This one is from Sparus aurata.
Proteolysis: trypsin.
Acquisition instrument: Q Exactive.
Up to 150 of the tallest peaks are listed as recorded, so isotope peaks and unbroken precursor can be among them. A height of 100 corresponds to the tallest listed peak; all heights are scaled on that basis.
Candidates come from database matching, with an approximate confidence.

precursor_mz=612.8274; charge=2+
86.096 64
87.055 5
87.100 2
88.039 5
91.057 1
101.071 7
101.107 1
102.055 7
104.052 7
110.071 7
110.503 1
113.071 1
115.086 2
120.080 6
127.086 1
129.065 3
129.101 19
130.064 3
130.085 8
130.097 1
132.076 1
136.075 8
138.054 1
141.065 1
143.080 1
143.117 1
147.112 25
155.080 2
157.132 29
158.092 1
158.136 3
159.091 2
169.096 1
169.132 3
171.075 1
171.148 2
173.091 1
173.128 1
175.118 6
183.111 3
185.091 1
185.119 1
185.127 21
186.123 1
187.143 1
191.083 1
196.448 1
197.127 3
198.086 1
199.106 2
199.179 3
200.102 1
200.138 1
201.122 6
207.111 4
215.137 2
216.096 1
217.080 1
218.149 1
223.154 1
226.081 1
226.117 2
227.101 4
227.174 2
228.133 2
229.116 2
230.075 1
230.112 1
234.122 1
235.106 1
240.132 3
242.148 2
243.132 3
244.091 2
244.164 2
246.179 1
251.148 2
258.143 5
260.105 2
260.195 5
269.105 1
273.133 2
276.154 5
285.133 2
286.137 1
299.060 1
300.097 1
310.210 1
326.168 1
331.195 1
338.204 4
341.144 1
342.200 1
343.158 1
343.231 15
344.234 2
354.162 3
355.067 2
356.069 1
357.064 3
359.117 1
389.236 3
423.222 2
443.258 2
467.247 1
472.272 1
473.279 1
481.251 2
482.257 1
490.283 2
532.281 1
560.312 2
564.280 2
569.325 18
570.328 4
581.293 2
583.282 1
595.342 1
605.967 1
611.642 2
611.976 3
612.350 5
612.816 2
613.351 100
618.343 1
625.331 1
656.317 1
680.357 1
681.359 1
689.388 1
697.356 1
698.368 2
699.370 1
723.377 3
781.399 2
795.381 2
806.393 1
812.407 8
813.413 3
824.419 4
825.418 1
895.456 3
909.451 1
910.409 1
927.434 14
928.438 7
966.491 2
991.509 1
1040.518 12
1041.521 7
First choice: ALLDNEPEPVK, 99%
PTMs: none | Chemical formula: C54H89N13O19 | Intensity explained: 52% | Observed mass: 1223.640 Da
Fragment matches:
86.096	imm L/I
87.055	imm N
87.100	imm L/I 13C
88.039	imm D
101.107	imm K
102.055	imm E
129.101	y1-H2O
130.085	y1-NH3
147.112	y1
157.132	a2
158.136	a2 13C
169.132	int PV-CO
185.127	b2
197.127	int PV
199.106	int EP-CO
199.179	int LL-CO
201.122	int LD-CO
216.096	int NE-CO
226.081	int NE-H2O
227.101	int EP
227.174	int LL
229.116	int LD
230.075	int DN
244.091	int NE
246.179	y2
326.168	int EPV
341.144	int NEP
342.200	int LLD
343.158	int LDN
343.231	y3
344.234	y3 13C
359.117	int DNE
423.222	int PEPV
472.272	y4
569.325	y5
570.328	y5 13C
656.317	b6
680.357	y6-H2O
681.359	y6-H2O 13C
698.368	y6
699.370	y6 13C
795.381	y7-NH3
812.407	y7
813.413	y7 13C
910.409	y8-NH3
927.434	y8
928.438	y8 13C
1040.518	y9
1041.521	y9 13C